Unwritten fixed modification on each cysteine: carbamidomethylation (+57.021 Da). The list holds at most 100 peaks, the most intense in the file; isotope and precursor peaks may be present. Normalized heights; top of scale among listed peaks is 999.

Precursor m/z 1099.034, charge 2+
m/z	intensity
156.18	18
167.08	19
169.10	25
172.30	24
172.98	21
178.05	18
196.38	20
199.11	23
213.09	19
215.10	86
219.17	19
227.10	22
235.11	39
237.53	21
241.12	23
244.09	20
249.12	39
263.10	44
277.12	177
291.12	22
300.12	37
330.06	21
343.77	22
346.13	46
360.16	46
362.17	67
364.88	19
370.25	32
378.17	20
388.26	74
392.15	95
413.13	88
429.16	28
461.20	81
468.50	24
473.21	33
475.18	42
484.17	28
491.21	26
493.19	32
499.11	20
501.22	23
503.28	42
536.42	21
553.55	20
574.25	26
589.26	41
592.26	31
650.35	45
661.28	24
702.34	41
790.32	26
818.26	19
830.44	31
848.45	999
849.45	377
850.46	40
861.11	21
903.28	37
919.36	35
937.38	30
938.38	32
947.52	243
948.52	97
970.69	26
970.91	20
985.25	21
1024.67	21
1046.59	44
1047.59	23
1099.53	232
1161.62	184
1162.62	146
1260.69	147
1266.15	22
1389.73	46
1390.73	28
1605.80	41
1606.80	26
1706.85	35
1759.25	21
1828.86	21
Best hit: VDFETSEEVDVVPTFDQLK, 0.99
Chemical formula: C98H149N21O36
Calculated monoisotopic mass: 2196.0474 Da
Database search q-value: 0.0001
Observed mass: 2196.053 Da
Stretches of unproven order: V1-D2, S6-E7, P13-T14, Q17-K19
Fragment assignments: 388.26 (y3), 503.28 (y4), 650.35 (y5), 848.45 (y7), 947.52 (y8), 1046.59 (y9), 1161.62 (y10), 1260.69 (y11), 1389.73 (y12), 1605.80 (y14), 1706.85 (y15), 215.10 (b2), 362.17 (b3), 491.21 (b4), 592.26 (b5), 937.38 (b8), 370.25 (y3-18), 830.44 (y7-18), 473.21 (b4-18), 574.25 (b5-18), 661.28 (b6-18), 790.32 (b7-18), 919.36 (b8-18), 199.11 (int. PT), 235.11 (int. DF-28), 244.09 (int. DQ), 249.12 (int. TF), 263.10 (int. DF), 277.12 (int. FE), 346.13 (int. SEE), 360.16 (int. FET-18), 378.17 (int. FET), 392.15 (int. DFE), 461.20 (int. PTFD), 493.19 (int. DFET), 589.26 (int. PTFDQ), 702.34 (int. PTFDQL), 849.45 (y7 M+1), 850.46 (y7 M+2), 938.38 (b8 M+1), 948.52 (y8 M+1), 1047.59 (y9 M+1), 1162.62 (y10 M+1), 1390.73 (y12 M+1), 1606.80 (y14 M+1)

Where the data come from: Proteolysis: trypsin. The mass spectrometer was Q Exactive.